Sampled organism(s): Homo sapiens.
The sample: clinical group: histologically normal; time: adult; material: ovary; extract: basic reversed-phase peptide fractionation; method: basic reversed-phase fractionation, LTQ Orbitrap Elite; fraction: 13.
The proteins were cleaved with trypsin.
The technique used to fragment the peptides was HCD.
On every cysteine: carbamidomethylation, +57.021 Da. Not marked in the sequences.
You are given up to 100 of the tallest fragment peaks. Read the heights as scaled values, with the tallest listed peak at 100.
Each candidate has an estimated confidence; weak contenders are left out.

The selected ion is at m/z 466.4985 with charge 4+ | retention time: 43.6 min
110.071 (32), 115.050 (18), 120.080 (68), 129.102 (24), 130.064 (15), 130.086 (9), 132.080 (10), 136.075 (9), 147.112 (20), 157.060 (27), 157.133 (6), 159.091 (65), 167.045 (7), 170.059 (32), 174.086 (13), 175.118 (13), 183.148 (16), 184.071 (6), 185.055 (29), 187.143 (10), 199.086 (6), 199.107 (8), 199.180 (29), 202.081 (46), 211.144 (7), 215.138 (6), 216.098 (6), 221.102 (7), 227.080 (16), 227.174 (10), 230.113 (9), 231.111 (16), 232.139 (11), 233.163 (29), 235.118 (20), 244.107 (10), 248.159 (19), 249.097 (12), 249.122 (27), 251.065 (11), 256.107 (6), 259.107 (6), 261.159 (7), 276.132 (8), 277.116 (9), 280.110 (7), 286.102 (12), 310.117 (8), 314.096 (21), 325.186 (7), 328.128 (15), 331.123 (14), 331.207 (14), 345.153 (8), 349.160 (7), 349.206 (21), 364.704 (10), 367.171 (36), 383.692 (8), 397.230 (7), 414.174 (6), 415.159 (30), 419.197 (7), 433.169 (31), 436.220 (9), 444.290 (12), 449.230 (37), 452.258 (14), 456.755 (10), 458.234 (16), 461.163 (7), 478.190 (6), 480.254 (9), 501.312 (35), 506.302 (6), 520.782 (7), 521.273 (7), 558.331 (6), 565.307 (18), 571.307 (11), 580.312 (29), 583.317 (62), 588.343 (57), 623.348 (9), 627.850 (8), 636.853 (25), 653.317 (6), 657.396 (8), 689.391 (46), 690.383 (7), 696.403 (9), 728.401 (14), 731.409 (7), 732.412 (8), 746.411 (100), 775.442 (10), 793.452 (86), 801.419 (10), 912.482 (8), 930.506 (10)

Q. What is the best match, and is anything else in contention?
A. SNEFIITQHPLPHTTK
Assignment confidence: confident

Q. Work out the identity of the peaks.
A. 110.071 H immonium, 120.080 F immonium, 129.102 y1-H2O, 130.086 y1-NH3, 147.112 y1, 174.086 a2, 184.071 b2-H2O, 185.055 b2-NH3, 202.081 b2, 248.159 y2, 314.096 b3-NH3, 331.123 b3, 349.160 internal TQH-H2O, 349.206 y3, 367.171 internal TQH, 397.230 y7(2+), 456.755 y8-H2O(2+), 461.163 b4-NH3, 478.190 b4, 480.254 internal ITQH, 520.782 y9-H2O(2+), 521.273 y9-NH3(2+), 565.307 y5-H2O, 571.307 y10-H2O(2+), 580.312 y10(2+), 583.317 y5, 627.850 y11-H2O(2+), 636.853 y11(2+), 696.403 y6, 775.442 y7-H2O, 793.452 y7, 930.506 y8